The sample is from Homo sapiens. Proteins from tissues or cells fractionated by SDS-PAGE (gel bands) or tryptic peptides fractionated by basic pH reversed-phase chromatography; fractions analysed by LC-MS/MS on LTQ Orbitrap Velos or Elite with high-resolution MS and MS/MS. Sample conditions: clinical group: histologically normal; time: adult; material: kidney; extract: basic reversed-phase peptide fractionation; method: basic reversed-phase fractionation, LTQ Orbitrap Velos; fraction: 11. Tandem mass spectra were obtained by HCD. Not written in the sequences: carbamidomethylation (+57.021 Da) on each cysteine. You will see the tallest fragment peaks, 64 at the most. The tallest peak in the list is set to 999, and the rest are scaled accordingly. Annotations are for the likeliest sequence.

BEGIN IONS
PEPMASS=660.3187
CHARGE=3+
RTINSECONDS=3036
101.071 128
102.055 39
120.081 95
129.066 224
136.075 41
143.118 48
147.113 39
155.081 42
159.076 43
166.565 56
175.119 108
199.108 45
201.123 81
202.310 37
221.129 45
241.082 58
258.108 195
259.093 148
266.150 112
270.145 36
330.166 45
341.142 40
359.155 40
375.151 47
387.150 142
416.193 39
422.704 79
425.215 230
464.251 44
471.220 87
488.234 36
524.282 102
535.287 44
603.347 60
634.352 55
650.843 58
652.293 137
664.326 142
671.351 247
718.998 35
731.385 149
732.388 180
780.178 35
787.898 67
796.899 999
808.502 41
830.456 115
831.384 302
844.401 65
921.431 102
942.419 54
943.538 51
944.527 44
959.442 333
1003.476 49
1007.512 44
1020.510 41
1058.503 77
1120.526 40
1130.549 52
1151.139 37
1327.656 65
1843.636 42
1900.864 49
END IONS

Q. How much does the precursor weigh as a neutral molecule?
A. It is 1977.934 Da, since (m/z − 1.00728) × 3 gives that value.

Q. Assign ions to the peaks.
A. y1+ 175.119; y3+ 425.215; y4+ 524.282; y5+ 671.351; y6+ 831.384; y6++ 416.193; y7+ 959.442; y8+ 1058.503; y11+ 1327.656; y11++ 664.326; y14++ 796.899; b2+ 129.066; b3+ 258.108; b4+ 387.150; b7+ 652.293; b10+ 921.431; b11+ 1020.510; y7-NH3+ 942.419; y7-H2O++ 471.220; y14-H2O++ 787.898; b12-H2O+ 1130.549; a2+ 101.071; a4+ 359.155; int(PT) 199.108; int(EE-H2O) 241.082; int(EE) 259.093; int(PPA) 266.150; int(APT) 270.145; int(PPAPT) 464.251; int(PPAPTA) 535.287; immonium E 102.055; immonium F 120.081; immonium Y 136.075

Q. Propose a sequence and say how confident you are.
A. GAEEPPAPTAVQCFVYSR
Confidence: near certain
Alternatives: none in contention

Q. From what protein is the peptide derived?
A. Gamma-glutamylaminecyclotransferase (GGACT, Q9BVM4), residues 104 to 121.

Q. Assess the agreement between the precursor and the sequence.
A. Error +4.4 ppm vs. calculated m/z 660.3158.

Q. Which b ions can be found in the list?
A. b2, b3, b4, b7, b10 and b11.